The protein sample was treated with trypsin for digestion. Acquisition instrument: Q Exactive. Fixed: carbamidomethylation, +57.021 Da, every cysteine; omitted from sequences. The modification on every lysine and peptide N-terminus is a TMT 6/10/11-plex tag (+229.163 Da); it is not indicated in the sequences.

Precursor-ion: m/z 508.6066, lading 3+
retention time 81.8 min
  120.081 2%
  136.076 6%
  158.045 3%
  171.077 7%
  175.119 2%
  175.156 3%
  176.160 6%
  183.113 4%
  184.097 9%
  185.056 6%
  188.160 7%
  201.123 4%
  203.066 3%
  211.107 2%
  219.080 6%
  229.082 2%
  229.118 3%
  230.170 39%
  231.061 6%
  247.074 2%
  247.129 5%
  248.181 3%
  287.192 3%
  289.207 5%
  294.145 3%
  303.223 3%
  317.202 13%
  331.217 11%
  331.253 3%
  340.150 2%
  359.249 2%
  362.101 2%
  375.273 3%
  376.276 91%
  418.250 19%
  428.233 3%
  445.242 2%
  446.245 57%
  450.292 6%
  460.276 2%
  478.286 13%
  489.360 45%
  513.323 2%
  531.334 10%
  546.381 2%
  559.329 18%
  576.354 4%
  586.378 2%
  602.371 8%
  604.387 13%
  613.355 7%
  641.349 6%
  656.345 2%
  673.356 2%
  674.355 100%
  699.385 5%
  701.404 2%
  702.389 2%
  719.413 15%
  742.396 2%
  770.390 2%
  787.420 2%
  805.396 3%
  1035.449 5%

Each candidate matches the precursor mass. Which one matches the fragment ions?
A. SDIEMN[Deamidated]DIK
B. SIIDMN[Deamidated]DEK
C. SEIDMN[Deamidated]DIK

The answer is C. b and y ion matches: 8 for A, 2 for B and 10 for C.

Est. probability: 99%
What each peak is: 674.355 b4; 376.276 y1; 446.245 b2; 489.360 y2; 230.170 whole tag; 418.250 a2; 559.329 b3; 719.413 y4; 317.202 b1; 604.387 y3; 531.334 a3; 219.080 int. DM-CO; 231.061 int. N[Deamidated]D; 289.207 a1; 1035.449 b7; 201.123 int. ID-CO; 428.233 b2-H2O; 229.118 int. ID; 805.396 b5; 203.066 int. N[Deamidated]D-CO; 359.249 y1-NH3; 247.074 int. DM; 656.345 b4-H2O; 586.378 y3-H2O; 702.389 y4-NH3; 362.101 int. DMN[Deamidated]; 701.404 y4-H2O